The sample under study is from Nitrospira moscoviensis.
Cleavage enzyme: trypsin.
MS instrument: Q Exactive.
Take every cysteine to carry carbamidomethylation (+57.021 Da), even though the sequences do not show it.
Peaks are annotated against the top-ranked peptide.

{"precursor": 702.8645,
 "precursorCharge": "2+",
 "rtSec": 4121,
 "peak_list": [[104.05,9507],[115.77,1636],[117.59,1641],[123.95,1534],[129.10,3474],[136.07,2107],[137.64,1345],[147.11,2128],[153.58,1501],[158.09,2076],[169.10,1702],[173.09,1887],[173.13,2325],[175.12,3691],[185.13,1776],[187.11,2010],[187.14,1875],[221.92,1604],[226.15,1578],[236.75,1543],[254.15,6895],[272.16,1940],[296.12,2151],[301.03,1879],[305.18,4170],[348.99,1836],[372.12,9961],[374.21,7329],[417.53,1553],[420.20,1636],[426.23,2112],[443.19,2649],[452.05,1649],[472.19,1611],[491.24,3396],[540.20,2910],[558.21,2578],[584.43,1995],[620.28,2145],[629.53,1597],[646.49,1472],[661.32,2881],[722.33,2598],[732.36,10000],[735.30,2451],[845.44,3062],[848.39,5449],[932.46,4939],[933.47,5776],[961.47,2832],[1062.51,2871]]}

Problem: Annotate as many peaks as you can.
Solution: 147.11 is y1+ +K; 305.18 is y3+ +GT; 420.20 is y4+ +D; 491.24 is y5+ +A; 620.28 is y6+ +E; 735.30 is y7+ +D; 848.39 is y8+ +L; 961.47 is y9+ +I; 1062.51 is y10+ +T; 272.16 is b3+ +GTI; 129.10 is y1-H2O+; 254.15 is b3-H2O+; 426.23 is b5-H2O+

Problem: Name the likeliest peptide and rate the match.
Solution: GTIATILDEADGTK
Confidence: 0.99

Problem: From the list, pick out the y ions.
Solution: y1, y3, y4, y5, y6, y7, y8, y9 and y10.